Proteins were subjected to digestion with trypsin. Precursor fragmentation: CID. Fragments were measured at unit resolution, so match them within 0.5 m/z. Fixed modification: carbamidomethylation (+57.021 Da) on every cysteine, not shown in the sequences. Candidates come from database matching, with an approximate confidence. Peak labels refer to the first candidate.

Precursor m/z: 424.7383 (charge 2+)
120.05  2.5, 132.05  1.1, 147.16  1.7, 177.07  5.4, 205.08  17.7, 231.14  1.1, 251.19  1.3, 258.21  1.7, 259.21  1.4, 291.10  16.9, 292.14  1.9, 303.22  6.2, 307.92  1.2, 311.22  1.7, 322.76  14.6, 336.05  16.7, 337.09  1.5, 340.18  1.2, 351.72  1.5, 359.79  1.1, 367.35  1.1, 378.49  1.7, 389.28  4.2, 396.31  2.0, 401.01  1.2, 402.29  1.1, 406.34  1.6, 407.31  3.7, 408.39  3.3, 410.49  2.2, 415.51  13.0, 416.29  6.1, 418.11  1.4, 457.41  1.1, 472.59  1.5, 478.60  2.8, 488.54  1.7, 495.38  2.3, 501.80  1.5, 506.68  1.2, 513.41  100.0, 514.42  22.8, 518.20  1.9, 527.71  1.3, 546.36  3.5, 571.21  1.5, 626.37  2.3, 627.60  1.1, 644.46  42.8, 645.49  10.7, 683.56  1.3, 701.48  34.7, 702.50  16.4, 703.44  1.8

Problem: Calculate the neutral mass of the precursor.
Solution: A neutral mass of 847.462 Da follows from (m/z − 1.00728) × 2.

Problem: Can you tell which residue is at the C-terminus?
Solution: Lysine, i.e. K.

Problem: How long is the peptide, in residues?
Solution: The peptide has 8 residues.

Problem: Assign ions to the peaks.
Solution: y3 +GVK at 303.22, y5 +PI at 513.41, y6 +M at 644.46, y6(2+) at 322.76, y7 +G at 701.48, b2 +FG at 205.08, b3 +M at 336.05, b5 +PI at 546.36, y5-H2O at 495.38, y6-H2O at 626.37, a2 at 177.07, prec-H2O(2+) at 415.51, y5 13C at 514.42, y6 13C at 645.49

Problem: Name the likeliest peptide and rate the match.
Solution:
1. FGMPIGVK (prob. 99%)